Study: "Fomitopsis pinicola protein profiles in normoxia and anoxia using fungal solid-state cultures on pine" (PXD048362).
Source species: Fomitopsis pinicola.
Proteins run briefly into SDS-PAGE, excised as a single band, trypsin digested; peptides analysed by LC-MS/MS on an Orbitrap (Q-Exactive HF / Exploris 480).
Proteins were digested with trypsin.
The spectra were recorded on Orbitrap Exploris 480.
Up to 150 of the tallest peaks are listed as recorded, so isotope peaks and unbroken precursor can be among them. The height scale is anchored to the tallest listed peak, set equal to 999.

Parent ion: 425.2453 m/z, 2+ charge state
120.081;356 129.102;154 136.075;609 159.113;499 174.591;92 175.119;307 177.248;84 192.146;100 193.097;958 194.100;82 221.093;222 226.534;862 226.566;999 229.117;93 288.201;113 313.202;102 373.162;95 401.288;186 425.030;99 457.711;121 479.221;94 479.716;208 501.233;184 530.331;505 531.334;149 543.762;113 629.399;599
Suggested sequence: GYVELLR
Reliability: secure
Calculated monoisotopic mass: 848.4756 Da; Share of listed intensity explained: 48%; Cleavages seen: 5 of 6
Assigned peaks: 193.097 a2, 136.075 Y immonium, 629.399 y5, 530.331 y4, 175.119 y1, 221.093 b2, 401.288 y3, 531.334 y4 isotope, 288.201 y2, 229.117 internal VE, 194.100 a2 isotope